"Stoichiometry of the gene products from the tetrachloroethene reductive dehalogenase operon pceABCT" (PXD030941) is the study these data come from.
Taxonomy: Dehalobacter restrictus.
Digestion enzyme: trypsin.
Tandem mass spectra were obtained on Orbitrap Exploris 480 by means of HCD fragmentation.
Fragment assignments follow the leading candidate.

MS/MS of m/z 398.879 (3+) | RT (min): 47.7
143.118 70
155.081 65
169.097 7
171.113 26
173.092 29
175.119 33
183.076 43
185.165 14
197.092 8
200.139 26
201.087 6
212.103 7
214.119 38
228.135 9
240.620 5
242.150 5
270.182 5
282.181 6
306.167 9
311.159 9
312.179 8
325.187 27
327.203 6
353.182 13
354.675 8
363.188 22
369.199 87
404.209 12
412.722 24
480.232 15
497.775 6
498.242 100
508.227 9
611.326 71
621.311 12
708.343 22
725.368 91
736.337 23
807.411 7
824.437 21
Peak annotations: int(GL-CO) (143.118), int(GL) (171.113), a2 (173.092), y1 (175.119), b2-H2O (183.076), int(NL-CO) (200.139), b2 (201.087), int(VN) (214.119), int(NL) (228.135), y4-H2O++ (240.620), int(AGL) (242.150), int(GLV) (270.182), y5++ (306.167), y2 (312.179), int(LVN) (327.203), b4-H2O (353.182), y6-NH3++ (354.675), y6++ (363.188), y3 (369.199), y7-NH3++ (404.209), y7++ (412.722), y4-H2O (480.232), y9++ (497.775), y4 (498.242), y5 (611.326), y6-NH3 (708.343), y6 (725.368), y7-NH3 (807.411), y7 (824.437)
Proposed peptide: EAGLVNLEGHR
Estimated confidence: 99%
Elemental formula: C50H83N17O17
Calculated monoisotopic mass: 1193.6153 Da
Explained intensity: 81%
Bonds covered: 8 of 10
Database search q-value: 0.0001
Source protein: Phosphoserine aminotransferase (serC, A0A857DEW4)
Observed mass: 1193.615 Da